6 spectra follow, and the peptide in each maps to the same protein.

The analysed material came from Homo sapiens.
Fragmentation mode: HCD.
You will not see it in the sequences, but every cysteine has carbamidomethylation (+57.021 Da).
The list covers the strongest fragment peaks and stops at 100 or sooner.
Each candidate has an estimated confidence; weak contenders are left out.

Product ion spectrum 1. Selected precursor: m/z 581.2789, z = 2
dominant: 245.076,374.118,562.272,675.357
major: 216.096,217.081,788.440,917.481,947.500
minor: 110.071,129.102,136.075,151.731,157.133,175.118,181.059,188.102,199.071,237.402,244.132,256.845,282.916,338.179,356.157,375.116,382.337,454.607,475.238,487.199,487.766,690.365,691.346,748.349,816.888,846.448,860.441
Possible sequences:
1. DEELISHYR - 0.99
Annotated peaks:
mz,ion
175.12,y1
338.18,y2
475.24,y3
562.27,y4
675.36,y5
788.44,y6
917.48,y7
245.08,b2
374.12,b3
487.20,b4
217.08,a2
110.07,Imm-H
136.08,Imm-Y

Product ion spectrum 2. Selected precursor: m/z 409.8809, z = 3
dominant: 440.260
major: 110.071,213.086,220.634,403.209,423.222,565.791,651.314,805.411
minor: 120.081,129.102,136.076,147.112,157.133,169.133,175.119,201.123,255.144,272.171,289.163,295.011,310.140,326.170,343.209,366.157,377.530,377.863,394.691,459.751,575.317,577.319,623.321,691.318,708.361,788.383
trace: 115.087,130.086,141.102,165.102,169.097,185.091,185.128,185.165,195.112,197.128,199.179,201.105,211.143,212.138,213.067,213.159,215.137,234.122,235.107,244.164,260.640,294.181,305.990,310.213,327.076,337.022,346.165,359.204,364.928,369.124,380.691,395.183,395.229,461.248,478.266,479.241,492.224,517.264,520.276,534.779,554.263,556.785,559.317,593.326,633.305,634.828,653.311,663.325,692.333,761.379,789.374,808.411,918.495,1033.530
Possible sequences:
1. PPDLPMHPAPR - 0.99
Annotated peaks:
mz,ion
175.12,y1
272.17,y2
343.21,y3
440.26,y4
220.63,y4++
577.32,y5
289.16,y5++
708.36,y6
805.41,y7
403.21,y7++
918.50,y8
459.75,y8++
1033.53,y9
517.26,y9++
565.79,y10++
377.53,y10+++
195.11,b2
310.14,b3
423.22,b4
520.28,b5
651.31,b6
394.69,b7++
255.14,y2-NH3
556.79,y10-H2O++
633.31,b6-H2O
395.23,a4
623.32,a6
141.10,internal PA-CO
169.10,internal PA
185.09,internal PD-CO
211.14,internal LP
213.09,internal PD
326.17,internal PDL
366.16,internal PMH
479.24,internal LPMH
554.26,internal PDLPM
691.32,internal PDLPMH
110.07,Imm-H
377.86,y10+++ isotope

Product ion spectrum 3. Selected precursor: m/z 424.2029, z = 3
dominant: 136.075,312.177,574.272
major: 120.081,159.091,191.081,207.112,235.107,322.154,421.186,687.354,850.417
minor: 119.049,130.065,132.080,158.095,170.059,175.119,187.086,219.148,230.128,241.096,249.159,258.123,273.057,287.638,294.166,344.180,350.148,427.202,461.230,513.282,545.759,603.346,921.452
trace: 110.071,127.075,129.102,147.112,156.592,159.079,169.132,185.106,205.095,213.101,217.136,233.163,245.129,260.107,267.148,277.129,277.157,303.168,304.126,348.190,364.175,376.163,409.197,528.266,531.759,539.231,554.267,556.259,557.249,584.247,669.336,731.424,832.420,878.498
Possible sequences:
1. YWAYIFDHR - 0.99
Annotated peaks:
mz,ion
175.12,y1
312.18,y2
156.59,y2++
427.20,y3
574.27,y4
287.64,y4++
687.35,y5
344.18,y5++
850.42,y6
921.45,y7
461.23,y7++
554.27,y8++
350.15,b2
421.19,b3
584.25,b4
294.17,y2-H2O
556.26,y4-H2O
557.25,y4-NH3
545.76,y8-NH3++
322.15,a2
207.11,internal AY-CO
230.13,internal WA-CO
235.11,internal AY
258.12,internal WA
348.19,internal AYI
110.07,Imm-H
120.08,Imm-F
136.08,Imm-Y
159.09,Imm-W

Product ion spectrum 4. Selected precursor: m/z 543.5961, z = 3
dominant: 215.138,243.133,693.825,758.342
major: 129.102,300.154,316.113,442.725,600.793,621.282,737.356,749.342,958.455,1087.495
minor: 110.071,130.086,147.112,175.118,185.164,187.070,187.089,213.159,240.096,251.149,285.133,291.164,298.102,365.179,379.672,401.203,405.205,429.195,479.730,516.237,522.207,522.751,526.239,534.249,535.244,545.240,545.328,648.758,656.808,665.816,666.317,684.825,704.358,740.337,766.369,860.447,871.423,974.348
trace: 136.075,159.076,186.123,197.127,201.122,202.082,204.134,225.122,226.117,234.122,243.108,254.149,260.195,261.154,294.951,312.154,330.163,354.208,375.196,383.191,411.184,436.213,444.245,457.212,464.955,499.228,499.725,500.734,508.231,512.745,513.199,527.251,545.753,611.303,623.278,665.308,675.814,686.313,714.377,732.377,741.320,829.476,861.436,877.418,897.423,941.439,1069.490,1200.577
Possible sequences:
1. IEGEIESLHSENSGK - 0.99
Annotated peaks:
mz,ion
147.11,y1
204.13,y2
291.16,y3
405.21,y4
534.25,y5
621.28,y6
379.67,y7++
436.21,y8++
958.46,y9
479.73,y9++
1087.50,y10
1200.58,y11
600.79,y11++
665.31,y12++
693.83,y13++
243.13,b2
300.15,b3
429.20,b4
758.34,b7
129.10,y1-H2O
130.09,y1-NH3
186.12,y2-H2O
516.24,y5-H2O
741.32,y7-NH3
941.44,y9-NH3
1069.49,y10-H2O
535.24,y10-H2O++
656.81,y12-NH3++
684.83,y13-H2O++
749.34,y14-H2O++
225.12,b2-H2O
411.18,b4-H2O
740.34,b7-H2O
215.14,a2
401.20,a4
159.08,internal EG-CO
187.07,internal EG
201.12,internal SL
202.08,internal NS
251.15,internal LH
298.10,internal EGE-H2O
312.15,internal IES-H2O
316.11,internal EGE
330.16,internal IES
110.07,Imm-H

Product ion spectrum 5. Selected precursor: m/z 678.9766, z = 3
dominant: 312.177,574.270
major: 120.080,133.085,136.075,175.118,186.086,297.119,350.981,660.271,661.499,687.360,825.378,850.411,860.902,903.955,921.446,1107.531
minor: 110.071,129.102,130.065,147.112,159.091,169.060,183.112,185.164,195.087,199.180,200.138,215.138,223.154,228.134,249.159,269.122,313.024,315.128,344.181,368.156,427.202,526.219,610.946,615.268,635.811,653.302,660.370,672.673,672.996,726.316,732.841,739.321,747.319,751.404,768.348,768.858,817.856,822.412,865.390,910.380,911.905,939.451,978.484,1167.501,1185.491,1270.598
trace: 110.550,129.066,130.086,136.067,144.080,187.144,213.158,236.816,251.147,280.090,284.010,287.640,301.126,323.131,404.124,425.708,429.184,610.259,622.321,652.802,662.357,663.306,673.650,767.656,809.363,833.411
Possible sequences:
1. EGQANAGHYWAYIFDHR - 0.99
Annotated peaks:
mz,ion
175.12,y1
312.18,y2
427.20,y3
574.27,y4
287.64,y4++
687.36,y5
344.18,y5++
850.41,y6
425.71,y6++
921.45,y7
1107.53,y8
1270.60,y9
635.81,y9++
732.84,y11++
768.35,y12++
825.38,y13++
860.90,y14++
315.13,b3
1185.49,b11
169.06,b2-H2O
297.12,b3-H2O
368.16,b4-H2O
610.26,b7-H2O
747.32,b8-H2O
910.38,b9-H2O
1167.50,b11-H2O
129.07,internal AG
186.09,internal GQ
195.09,internal GH
301.13,internal HY
429.18,internal AGHY
110.07,Imm-H
120.08,Imm-F
136.08,Imm-Y
159.09,Imm-W

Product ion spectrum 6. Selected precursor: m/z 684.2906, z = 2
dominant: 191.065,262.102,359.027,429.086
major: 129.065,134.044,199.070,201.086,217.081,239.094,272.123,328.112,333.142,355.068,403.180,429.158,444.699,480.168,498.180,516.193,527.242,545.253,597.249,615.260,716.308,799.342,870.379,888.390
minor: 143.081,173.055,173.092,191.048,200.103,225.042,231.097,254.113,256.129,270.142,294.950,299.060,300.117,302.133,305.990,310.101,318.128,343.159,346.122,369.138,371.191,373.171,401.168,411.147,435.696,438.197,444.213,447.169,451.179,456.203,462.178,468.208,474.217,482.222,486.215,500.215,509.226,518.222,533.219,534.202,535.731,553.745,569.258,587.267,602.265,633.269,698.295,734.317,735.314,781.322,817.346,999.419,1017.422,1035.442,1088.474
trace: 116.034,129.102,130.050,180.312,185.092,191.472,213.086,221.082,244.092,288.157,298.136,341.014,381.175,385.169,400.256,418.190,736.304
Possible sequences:
1. ESETSVTTAQ(+0.98)AAGD - 0.99
Annotated peaks:
mz,ion
134.04,y1
191.07,y2
262.10,y3
333.14,y4
462.18,y5
533.22,y6
735.31,y8
217.08,b2
346.12,b3
447.17,b4
534.20,b5
633.27,b6
734.32,b7
1035.44,b10
116.03,y1-H2O
173.06,y2-H2O
244.09,y3-H2O
199.07,b2-H2O
328.11,b3-H2O
429.16,b4-H2O
516.19,b5-H2O
615.26,b6-H2O
716.31,b7-H2O
888.39,b9-H2O
1088.47,b11-H2O
318.13,a3
200.10,internal AAG
272.12,internal AQ(+0.98)A
302.13,internal TAQ(+0.98)
343.16,internal AQ(+0.98)AA
373.17,internal TAQ(+0.98)A
403.18,internal TTAQ(+0.98)

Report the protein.
Ubiquitin carboxyl-terminal hydrolase 25 (USP25, Q9UHP3).

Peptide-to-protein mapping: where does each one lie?
IEGEIESLHSENSGK (342-356), PPDLPMHPAPR (528-538), EGQANAGHYWAYIFDHR (600-616), YWAYIFDHR (608-616), ESETSVTTAQAAGD (724-737), DEELISHYR (920-928).

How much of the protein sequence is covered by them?
A total of 66 of 1055 residues (6%).